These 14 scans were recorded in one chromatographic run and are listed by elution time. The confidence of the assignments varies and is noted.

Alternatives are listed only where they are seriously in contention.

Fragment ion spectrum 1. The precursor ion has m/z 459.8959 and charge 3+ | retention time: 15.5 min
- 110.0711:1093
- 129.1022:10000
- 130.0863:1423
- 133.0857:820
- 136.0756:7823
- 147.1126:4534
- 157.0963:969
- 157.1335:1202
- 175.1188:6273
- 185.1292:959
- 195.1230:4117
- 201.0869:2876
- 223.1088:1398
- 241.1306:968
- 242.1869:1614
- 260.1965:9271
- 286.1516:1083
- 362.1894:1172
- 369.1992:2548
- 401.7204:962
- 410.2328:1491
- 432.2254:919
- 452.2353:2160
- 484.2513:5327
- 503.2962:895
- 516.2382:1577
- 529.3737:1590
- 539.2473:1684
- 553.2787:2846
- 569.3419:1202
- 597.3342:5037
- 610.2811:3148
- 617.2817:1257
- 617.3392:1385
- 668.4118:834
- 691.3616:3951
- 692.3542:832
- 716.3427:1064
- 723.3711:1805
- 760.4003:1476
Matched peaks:
y1	175.12
y3	369.20
y4	516.24
y5	617.28
b4	484.25
b5	597.33
b6	760.40
y4-64	452.24
y6-64	716.34
b2-17	241.13
a5	569.34
immonium H	110.07
immonium Y	136.08
Proposed peptide: TRPEIYTM(+15.99)GHR at M+1 (high, 99%)
Mods: oxidation on M8 | Theoretical neutral mass: 1375.6667 Da | Backbone bonds with an ion: 6 of 10 | Order not fixed by the main ion series: T1-E4, G9-H10

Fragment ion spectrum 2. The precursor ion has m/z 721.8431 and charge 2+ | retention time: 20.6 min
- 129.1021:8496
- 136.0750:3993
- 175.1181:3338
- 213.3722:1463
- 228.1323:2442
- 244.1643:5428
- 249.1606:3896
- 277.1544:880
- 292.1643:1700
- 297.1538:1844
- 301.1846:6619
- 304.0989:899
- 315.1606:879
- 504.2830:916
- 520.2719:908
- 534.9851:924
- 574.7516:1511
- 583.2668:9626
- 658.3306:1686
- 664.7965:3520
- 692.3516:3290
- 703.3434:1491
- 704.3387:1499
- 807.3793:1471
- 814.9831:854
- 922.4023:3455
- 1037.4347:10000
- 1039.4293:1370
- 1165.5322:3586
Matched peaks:
y1	175.12
y4	504.28
y6	692.35
y7	807.38
y8	922.40
y9	1037.43
y10	1165.53
y10(2+)	583.27
y11(2+)	664.80
b2	277.15
b4	520.27
y10-17(2+)	574.75
a2	249.16
int. YK	292.16
immonium Y	136.08
Proposed peptide: IYKDDDSTVTER at M+1 (high, 99%)
Mods: none | Theoretical neutral mass: 1440.6733 Da | Backbone bonds with an ion: 8 of 11 | Order not fixed by the main ion series: S7-T8, V9-E11

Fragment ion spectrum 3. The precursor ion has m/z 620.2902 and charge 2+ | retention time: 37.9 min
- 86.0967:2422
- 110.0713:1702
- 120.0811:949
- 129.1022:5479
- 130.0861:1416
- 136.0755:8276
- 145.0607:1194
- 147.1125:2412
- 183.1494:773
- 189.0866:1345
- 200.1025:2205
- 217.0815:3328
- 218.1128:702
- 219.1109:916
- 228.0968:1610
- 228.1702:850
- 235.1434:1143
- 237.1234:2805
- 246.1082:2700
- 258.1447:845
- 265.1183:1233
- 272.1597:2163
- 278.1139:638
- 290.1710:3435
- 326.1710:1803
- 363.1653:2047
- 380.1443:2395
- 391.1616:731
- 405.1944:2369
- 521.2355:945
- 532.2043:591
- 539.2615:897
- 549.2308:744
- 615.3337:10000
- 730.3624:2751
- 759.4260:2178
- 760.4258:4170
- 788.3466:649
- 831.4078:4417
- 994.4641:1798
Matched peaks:
y1	147.11
y2	290.17
y3	405.19
y5	615.33
y6	730.36
y7	831.41
y8	994.46
b2	145.06
b3	246.11
y1-18	129.10
y1-17	130.09
y2-18	272.16
y9-18(2+)	539.26
b3-18	228.10
b4-18	391.16
a3	218.11
int. TD-28	189.09
int. TD	217.08
int. TY-28	237.12
int. TY	265.12
int. DPI	326.17
int. YTD	380.14
immonium L/I	86.10
immonium Y	136.08
Proposed peptide: SGTYTDPIDE(+14.02)K (fairly high, 90%)
Mods: methylation on E10 | Theoretical neutral mass: 1238.5667 Da | Precursor mass error: -0.7 ppm | Backbone bonds with an ion: 8 of 10 | Order not fixed by the main ion series: S1-G2, P7-I8

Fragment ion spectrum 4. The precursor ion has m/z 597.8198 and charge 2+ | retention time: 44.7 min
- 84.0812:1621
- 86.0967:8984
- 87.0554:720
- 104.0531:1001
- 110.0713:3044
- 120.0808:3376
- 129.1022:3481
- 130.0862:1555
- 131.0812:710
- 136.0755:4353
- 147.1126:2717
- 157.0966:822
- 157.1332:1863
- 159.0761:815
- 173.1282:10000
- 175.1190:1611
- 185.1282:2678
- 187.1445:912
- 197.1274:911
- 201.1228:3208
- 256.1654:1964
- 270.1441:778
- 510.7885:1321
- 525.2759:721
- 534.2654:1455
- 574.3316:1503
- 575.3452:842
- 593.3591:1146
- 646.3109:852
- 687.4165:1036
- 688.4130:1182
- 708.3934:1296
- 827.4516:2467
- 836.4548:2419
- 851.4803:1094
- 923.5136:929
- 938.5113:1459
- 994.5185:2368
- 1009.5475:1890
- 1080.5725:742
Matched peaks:
y1	147.11
y5	593.36
y6	708.39
y8	836.45
y10	994.52
b2	201.12
y1-18	129.10
y1-17	130.09
b3-18	270.14
a2	173.13
int. SA-28	131.08
int. SA	159.08
immonium K-17	84.08
immonium L/I	86.10
immonium Y	136.08
Proposed peptide: SISAGAN(+0.98)GYLLK (medium, 80%)

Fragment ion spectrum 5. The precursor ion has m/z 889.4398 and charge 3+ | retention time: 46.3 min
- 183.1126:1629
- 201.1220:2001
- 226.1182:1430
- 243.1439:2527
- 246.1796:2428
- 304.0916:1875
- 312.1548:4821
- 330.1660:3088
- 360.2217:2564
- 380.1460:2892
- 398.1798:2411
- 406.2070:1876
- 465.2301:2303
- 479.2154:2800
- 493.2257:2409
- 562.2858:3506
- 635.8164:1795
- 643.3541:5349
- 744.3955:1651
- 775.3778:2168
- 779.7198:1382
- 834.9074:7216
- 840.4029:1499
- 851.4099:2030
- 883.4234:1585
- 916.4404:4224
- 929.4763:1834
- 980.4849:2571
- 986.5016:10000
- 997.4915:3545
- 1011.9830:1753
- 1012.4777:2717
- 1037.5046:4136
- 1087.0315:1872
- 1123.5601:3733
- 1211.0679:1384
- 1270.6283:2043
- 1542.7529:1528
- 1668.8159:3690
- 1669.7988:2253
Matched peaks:
y2	246.18
y3	360.22
y5	643.35
y6	744.40
y8	929.48
y9	986.50
y10	1123.56
y10(2+)	562.29
y11	1270.63
y11(2+)	635.82
y15	1668.82
y15(2+)	834.91
y16(2+)	916.44
y17(2+)	980.48
y18(2+)	1037.50
y19(2+)	1087.03
y22(3+)	851.41
b2	201.12
b3	330.17
b4	493.23
b8	997.49
b13	1542.75
b14(2+)	840.40
b18(2+)	1011.98
b2-18	183.11
b3-18	312.15
a4	465.23
prec-17(3+)	883.42
int. NK	243.14
int. SEY	380.15
int. PWN	398.18
int. NKY	406.21
int. SEYV	479.22
b18(2+) M+1	1012.48
Proposed peptide: ISEYVNKYPTAEFHGGQTPWNVK at M+1 (high, 99%)
Mods: none | Theoretical neutral mass: 2664.2973 Da | Backbone bonds with an ion: 16 of 22 | Order not fixed by the main ion series: P9-E12, G16-Q17, P19-W20, V22-K23

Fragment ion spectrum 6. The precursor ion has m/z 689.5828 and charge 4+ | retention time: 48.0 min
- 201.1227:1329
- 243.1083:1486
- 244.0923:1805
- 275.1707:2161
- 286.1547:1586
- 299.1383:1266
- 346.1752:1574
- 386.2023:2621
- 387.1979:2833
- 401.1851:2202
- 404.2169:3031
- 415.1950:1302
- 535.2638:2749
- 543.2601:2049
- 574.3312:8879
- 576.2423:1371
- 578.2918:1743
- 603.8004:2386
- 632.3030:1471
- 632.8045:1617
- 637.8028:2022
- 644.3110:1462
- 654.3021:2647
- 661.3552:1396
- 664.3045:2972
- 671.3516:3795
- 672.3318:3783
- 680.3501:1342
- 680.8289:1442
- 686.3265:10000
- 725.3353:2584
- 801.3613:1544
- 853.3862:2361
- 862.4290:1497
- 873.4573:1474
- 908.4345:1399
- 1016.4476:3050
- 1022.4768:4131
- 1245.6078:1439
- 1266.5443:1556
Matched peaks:
y5	535.26
y6	664.30
y7	801.36
y7(2+)	401.19
y12(2+)	637.80
y13(2+)	686.33
y23(4+)	632.30
b12	1245.61
y4-17	387.20
int. PPGY	415.20
Proposed peptide: AGVKDVLGFDNEHPPGYGVHEMGTAR at M+2 (low, 55%)

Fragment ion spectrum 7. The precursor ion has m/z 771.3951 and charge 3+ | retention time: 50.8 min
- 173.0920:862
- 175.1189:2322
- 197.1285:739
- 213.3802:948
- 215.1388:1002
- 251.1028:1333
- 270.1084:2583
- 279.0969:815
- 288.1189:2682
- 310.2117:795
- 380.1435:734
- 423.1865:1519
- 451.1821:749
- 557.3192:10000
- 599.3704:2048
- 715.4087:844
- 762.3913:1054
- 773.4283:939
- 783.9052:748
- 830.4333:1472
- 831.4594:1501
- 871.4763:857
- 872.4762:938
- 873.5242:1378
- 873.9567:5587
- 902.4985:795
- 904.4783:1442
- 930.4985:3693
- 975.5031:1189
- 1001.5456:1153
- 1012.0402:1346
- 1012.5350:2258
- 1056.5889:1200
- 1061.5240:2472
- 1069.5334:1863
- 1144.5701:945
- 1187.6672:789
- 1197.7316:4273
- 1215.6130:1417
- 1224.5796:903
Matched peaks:
y1	175.12
y10	1197.73
y10(2+)	599.37
y12(2+)	715.41
y14(2+)	830.43
y15(2+)	873.96
y16(2+)	930.50
y18(2+)	1069.53
b2	173.09
b3	288.12
b4	451.18
b3-18	270.11
a4	423.19
int. PV	197.13
int. DY-28	251.10
int. DY	279.10
int. TDY	380.14
Proposed peptide: ATDYLSDDMTPVKTENILKR at M+2 (fairly high, 90%)
Mods: none | Theoretical neutral mass: 2309.1573 Da | Backbone bonds with an ion: 8 of 19 | Order not fixed by the main ion series: A1-T2, M9-T10, P11-K19

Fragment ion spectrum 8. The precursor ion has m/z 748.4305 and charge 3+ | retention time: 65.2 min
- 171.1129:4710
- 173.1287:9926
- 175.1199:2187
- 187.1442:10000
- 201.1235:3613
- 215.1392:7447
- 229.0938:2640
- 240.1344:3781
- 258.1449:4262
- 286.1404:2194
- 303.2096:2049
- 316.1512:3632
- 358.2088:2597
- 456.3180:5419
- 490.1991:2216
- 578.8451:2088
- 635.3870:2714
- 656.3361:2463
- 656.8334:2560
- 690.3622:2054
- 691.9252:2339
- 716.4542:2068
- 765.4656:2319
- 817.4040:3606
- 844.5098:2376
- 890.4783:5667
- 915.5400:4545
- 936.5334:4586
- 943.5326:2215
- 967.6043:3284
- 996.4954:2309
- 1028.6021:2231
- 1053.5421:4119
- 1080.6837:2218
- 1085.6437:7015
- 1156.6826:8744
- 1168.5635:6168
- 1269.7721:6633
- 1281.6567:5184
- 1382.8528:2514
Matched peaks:
y2	303.21
y6	716.45
y7	844.51
y8	915.54
y10	1085.64
y11	1156.68
y11(2+)	578.85
y12	1269.77
y12(2+)	635.39
y13	1382.85
y13(2+)	691.93
y14(2+)	765.47
y17(2+)	936.53
b2	171.11
b3	258.14
b3-18	240.13
int. IS-28	173.13
int. IS	201.12
int. NN	229.09
Proposed peptide: GISINNNFIIAGLAQTQAIRK at M+1 (high, 99%)
Mods: none | Theoretical neutral mass: 2241.2593 Da | Backbone bonds with an ion: 12 of 20 | Order not fixed by the main ion series: G1-I2, G12-L13, T16-I19, R20-K21

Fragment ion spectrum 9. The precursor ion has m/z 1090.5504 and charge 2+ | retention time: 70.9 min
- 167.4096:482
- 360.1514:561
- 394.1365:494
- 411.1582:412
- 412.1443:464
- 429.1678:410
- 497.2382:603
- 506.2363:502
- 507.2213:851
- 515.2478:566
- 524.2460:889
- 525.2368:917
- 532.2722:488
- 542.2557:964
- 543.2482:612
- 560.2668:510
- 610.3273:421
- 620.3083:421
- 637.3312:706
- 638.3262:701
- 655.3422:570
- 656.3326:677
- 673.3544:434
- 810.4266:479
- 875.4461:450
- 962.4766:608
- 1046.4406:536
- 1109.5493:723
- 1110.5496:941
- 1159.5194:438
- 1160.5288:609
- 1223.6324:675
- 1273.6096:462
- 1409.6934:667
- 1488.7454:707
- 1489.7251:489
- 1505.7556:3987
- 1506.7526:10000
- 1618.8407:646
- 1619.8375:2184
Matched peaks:
y8	875.45
y9	962.48
y10	1109.55
y14	1505.76
y15	1618.84
b4	360.15
b6	560.27
b7	673.35
b15	1489.73
y14-17	1488.75
b5-18	429.17
b6-18	542.26
b6-17	543.25
b7-18	655.34
b7-17	656.33
a6	532.27
y10 M+1	1110.55
y14 M+1	1506.75
y15 M+1	1619.84
Proposed peptide: STGNSILPGEIFSGENDILSK at M+2 (fairly high, 90%)
Mods: none | Theoretical neutral mass: 2177.0852 Da | Backbone bonds with an ion: 7 of 20 | Order not fixed by the main ion series: S1-N4, S5-I6, P8-I11, G14-E15, N16-K21

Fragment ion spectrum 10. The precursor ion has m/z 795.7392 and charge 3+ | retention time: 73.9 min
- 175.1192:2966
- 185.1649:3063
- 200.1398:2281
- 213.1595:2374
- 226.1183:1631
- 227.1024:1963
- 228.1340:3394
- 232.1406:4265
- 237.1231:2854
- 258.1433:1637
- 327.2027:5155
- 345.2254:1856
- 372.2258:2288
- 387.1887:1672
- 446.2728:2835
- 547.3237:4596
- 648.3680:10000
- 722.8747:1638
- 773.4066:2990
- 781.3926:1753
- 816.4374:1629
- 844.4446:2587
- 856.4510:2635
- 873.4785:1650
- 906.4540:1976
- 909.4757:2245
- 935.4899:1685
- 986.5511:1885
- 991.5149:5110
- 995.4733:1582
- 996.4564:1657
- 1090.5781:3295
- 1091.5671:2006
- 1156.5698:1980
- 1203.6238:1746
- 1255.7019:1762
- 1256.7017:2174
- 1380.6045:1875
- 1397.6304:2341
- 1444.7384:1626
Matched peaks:
y1	175.12
y2	232.14
y3	345.23
y4	446.27
y5	547.32
y6	648.37
y8	909.48
y13	1397.63
b2	213.16
b3	327.20
b8	873.48
y13-17	1380.60
b8-17	856.45
a2	185.16
int. LN-28	200.14
int. LN	228.13
int. LGS	258.14
Proposed peptide: VLNITQGFLGSDDNNFTTTLGR at M+2 (high, 99%)
Mods: none | Theoretical neutral mass: 2382.1816 Da | Backbone bonds with an ion: 11 of 21 | Order not fixed by the main ion series: V1-L2, I4-F8, G10-N14, N15-F16

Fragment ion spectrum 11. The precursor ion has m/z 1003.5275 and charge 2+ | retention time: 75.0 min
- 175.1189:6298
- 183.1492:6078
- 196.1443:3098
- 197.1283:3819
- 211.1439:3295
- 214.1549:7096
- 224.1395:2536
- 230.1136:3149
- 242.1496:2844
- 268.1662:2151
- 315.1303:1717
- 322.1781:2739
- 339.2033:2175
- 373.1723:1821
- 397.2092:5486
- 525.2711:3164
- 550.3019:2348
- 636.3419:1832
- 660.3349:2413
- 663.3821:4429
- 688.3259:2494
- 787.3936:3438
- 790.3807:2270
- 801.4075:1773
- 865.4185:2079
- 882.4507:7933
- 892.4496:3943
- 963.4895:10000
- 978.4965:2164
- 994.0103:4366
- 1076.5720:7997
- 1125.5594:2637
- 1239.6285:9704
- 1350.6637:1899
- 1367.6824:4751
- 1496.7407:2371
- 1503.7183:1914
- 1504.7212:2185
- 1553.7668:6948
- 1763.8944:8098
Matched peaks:
y1	175.12
y4	550.30
y5	663.38
y7	892.45
y8	963.49
y9	1076.57
y10	1239.63
y11	1367.68
y12	1496.74
y13	1553.77
y15	1763.89
y15(2+)	882.45
b2	242.15
b3	339.20
y11-17	1350.66
b2-18	224.14
b3-17	322.18
a2	214.15
prec-18(2+)	994.01
int. LP-28	183.15
int. LP	211.14
int. PLG	268.17
int. GEQ	315.13
int. PLGE	397.21
int. PLGEQY	688.33
Proposed peptide: QLPLGEQYIANDLFLDR at M+1 (high, 99%)
Mods: none | Theoretical neutral mass: 2004.0316 Da | Backbone bonds with an ion: 12 of 16 | Order not fixed by the main ion series: Q1-L2, N11-D12, F14-D16

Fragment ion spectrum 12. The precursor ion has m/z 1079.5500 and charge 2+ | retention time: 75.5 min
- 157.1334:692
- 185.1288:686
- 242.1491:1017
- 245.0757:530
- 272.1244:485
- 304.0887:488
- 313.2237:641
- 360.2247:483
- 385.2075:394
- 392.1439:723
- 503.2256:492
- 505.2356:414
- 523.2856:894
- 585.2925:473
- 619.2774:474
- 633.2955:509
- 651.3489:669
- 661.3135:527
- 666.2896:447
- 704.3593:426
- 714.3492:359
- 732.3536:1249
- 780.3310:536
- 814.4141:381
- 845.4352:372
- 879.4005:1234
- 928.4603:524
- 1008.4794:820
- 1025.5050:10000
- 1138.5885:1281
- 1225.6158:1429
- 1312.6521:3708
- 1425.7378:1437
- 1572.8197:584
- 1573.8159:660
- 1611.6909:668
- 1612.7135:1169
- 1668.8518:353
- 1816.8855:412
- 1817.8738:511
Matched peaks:
y3	360.22
y4	523.29
y5	651.35
y6	814.41
y8	928.46
y9	1025.51
y10	1138.59
y11	1225.62
y12	1312.65
y13	1425.74
y14	1572.82
y16	1816.89
b2	185.13
b3	242.15
b6	585.29
b7	732.35
b8	845.44
y9-17	1008.48
y13-18(2+)	704.36
b7-18	714.35
a2	157.13
int. DE	245.08
int. GVD	272.12
int. IGVD	385.21
int. DEF	392.14
int. PGGYQ	503.23
int. PGGYQY	666.29
y14 M+1	1573.82
y16 M+1	1817.87
Proposed peptide: AIGVDEFISSLPGGYQYNVK at M+1 (high, 99%)
Mods: none | Theoretical neutral mass: 2156.0790 Da | Backbone bonds with an ion: 14 of 19 | Order not fixed by the main ion series: A1-I2, D5-E6, N18-K20

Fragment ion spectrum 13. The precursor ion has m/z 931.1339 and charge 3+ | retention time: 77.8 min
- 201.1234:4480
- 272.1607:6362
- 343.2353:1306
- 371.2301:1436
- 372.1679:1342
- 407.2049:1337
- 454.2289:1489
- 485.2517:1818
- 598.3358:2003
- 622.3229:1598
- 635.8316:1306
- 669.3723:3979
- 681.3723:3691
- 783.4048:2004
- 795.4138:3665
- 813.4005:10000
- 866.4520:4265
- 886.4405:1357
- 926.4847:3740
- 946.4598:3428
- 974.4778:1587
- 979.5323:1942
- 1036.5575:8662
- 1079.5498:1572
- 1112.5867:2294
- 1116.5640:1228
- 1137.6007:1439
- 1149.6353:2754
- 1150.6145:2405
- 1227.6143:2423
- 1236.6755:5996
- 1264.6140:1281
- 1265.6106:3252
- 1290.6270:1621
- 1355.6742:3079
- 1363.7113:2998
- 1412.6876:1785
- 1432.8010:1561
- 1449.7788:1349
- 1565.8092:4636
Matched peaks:
y6	813.40
y6(2+)	407.20
y7	926.48
y9	1112.59
y10	1227.61
y12	1355.67
y14	1565.81
y14(2+)	783.40
b2	201.12
b3	272.16
b4	371.23
a4	343.24
int. PIGAD	454.23
Proposed peptide: SIAVFNSNDIYPIGADSVLPFEQHR at M+2 (medium, 65%); alternatively SIAVFN(+0.98)SNDIYPIGADSVLPFEQHR at M+1 (very low, 20%); alternatively SIAVFNSN(+0.98)DIYPIGADSVLPFEQHR at M+1 (very low, 5%)
A deamidated peptide is hard to tell from a heavier isotope of the unmodified one.

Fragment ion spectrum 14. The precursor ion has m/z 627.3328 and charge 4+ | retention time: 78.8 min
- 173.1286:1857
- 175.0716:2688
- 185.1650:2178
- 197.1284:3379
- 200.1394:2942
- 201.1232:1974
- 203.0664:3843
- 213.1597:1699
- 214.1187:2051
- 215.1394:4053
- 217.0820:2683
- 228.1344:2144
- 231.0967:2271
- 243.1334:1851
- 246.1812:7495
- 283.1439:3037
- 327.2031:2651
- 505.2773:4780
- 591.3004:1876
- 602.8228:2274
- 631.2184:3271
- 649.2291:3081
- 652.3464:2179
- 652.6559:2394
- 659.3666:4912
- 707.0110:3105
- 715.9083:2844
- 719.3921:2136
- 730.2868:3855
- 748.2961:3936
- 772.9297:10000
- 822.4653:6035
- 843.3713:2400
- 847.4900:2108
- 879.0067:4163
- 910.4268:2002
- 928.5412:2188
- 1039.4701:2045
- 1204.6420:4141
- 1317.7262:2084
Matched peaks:
y2	246.18
y5	591.30
y6	719.39
y7	847.49
y10	1204.64
y10(2+)	602.82
y11	1317.73
y11(2+)	659.37
y12(2+)	715.91
y13(2+)	772.93
y14(2+)	822.47
y15(2+)	879.01
y16(2+)	928.54
b2	203.07
b6	649.23
b7	748.30
b6-18	631.22
b7-18	730.29
b8-18	843.37
a2	175.07
int. VL-28	185.17
int. NL-28	200.14
int. VL	213.16
int. VN	214.12
int. IE-28	215.14
int. DT	217.08
int. NL	228.13
int. TE	231.10
int. IE	243.13
int. LVN	327.20
Proposed peptide: SDTDTEVLVNLIEEVKKTEDVK at M+2 (high, 99%)
Mods: none | Theoretical neutral mass: 2503.2905 Da | Backbone bonds with an ion: 12 of 21 | Order not fixed by the main ion series: S1-D2, T3-E6, E13-V15, T18-D20, V21-K22

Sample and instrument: Species of origin: Maribacter sp. MAR_2009_72. Sample conditions: strain: MAR_2009_72 (DSM 29384); material: cells; medium: HaHa_100V with 0.3 g/L casamino acids; treatment: galactose; dose: 2 g/L; time: harvest at OD600 0.25. Enzymatic digestion was performed using trypsin. The mass spectrometer used was Q Exactive HF, with HCD as the fragmentation method.